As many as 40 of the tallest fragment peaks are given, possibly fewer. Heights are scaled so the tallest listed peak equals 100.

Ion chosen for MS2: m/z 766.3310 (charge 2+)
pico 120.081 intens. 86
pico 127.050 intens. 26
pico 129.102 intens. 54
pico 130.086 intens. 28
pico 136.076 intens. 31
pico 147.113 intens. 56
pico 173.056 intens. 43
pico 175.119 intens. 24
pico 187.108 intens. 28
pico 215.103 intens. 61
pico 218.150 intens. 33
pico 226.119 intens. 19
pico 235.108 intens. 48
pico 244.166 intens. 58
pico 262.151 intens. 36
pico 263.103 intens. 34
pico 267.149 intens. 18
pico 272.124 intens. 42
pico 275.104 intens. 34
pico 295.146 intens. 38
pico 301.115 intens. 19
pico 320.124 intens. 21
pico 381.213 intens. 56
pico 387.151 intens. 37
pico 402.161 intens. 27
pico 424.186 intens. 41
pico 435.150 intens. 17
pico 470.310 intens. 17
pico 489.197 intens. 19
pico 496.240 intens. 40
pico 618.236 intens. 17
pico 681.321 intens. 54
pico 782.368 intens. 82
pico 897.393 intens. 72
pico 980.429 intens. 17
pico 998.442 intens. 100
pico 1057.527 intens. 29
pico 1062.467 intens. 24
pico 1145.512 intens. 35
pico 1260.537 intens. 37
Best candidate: GDVDFTDTGQDYAK
Estimated probability: 99%
Theoretical neutral mass: 1530.6474 Da
Error: +0.0 ppm
Matched intensity: 72%
Cleavages seen: 11 of 13
Peak assignments:
imm. F 120.08
y1-H2O 129.10
y1-NH3 130.09
imm. Y 136.08
y1 147.11
b2 173.06
internal DV-CO 187.11
internal DV 215.10
y2 218.15
internal YA 235.11
internal DF 263.10
b3 272.12
internal GQD 301.12
y3 381.21
b4 387.15
internal DTGQ 402.16
y4 496.24
y6 681.32
y7 782.37
y8 897.39
y9-H2O 980.43
y9 998.44
y10 1145.51
y11 1260.54

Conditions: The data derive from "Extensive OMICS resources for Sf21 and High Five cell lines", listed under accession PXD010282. Species listed for the study: Spodoptera frugiperda and Trichoplusia ni. Experimental condition: strain: Sf21; material: cells; extract: tryptic peptides, high pH reversed-phase prefractionated; method: MaxQuant Andromeda peak list, HCD FTMS. Digestion protease: trypsin. Peaks come from MaxQuant's processed lists, in which most multiply charged fragments are given as 1+.